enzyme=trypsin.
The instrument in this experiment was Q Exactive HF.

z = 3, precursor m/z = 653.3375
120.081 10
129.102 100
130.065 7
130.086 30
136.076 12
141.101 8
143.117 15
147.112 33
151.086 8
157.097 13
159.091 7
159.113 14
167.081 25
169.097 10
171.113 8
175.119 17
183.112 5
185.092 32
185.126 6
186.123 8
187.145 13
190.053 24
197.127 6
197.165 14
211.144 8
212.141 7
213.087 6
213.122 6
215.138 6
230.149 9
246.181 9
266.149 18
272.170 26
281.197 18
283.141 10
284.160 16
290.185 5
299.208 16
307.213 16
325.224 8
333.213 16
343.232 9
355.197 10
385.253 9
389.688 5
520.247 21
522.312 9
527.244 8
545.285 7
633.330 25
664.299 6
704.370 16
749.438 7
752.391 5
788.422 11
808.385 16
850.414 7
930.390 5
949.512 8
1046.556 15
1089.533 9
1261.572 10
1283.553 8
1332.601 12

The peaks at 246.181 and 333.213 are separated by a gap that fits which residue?
The observed gap, 87.032, agrees with the residue mass of serine (S), 87.032.

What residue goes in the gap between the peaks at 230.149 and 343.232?
Peak-to-peak difference 113.083; matches leucine or isoleucine (L/I), residue mass 113.084.

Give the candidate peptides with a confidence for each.
KTIPSVAGDWDRSPDSVK
Confidence in the match: almost certain

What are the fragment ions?
147.112 y1; 246.181 y2; 333.213 y3; 545.285 y5; 788.422 y7; 1089.533 y9; 1261.572 y11; 1332.601 y12; 808.385 y15++; 230.149 b2; 343.232 b3; 129.102 y1-H2O; 130.086 y1-NH3; 212.141 b2-H2O; 213.122 b2-NH3; 325.224 b3-H2O; 266.149 int. PSV-H2O; 284.160 int. PSV; 355.197 int. PSVA; 527.244 int. PSVAGD; 159.091 Imm-W

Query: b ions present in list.
b2 and b3.